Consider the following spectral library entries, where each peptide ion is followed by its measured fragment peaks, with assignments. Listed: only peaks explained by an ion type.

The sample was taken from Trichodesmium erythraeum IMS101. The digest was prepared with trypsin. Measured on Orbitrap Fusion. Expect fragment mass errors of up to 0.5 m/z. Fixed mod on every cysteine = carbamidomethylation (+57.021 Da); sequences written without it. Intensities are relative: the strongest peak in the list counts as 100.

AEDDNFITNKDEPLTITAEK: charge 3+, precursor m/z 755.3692
(872.44, 100) "y8+"
(173.10, 84) "a2+"
(448.23, 78) "y4+"
(1116.50, 66) "y10+"
(561.28, 56) "y5+"
(873.37, 51) "y8+ isotope"
(662.30, 50) "y6+"
(1032.40, 46) "y18++"
(347.16, 41) "y3+"
(201.09, 31) "b2+"
(276.07, 28) "y2+"
(889.27, 28) "b8-NH3+"
(449.16, 27) "y4+ isotope"
(436.77, 26) "y8++"
(749.48, 26) "p-H2O+++"
(775.33, 25) "y7+"
(788.28, 25) "b7-NH3+"
(730.83, 24) "y13++"
(183.12, 23) "b2-H2O+"
(805.26, 23) "b7+"
How sure: high

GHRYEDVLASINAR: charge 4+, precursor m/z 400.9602
(758.27, 100) "b6+"
(360.15, 72) "y3+"
(857.34, 49) "b7+"
(379.62, 43) "b6++"
(175.09, 36) "y1+"
(560.28, 27) "y5+"
(429.15, 24) "b7++"
(473.23, 23) "y4+"
(343.14, 21) "y3-NH3+"
(158.04, 18) "y1-NH3+"
(351.13, 14) "b3+"
(157.13, 12) "y1-H2O+"
(246.16, 9) "y2+"
(561.31, 8) "y5+ isotope"
(474.27, 8) "y4+ isotope"
(631.33, 7) "y6+"
(643.26, 7) "b5+"
(136.13, 7) "imm Y"
(542.22, 6) "y5-H2O+"
(485.72, 6) "b8++"
(229.13, 5) "y2-NH3+"
(195.15, 5) "b2+"
(970.36, 4) "b8+"
(514.22, 4) "b4+"
How sure: high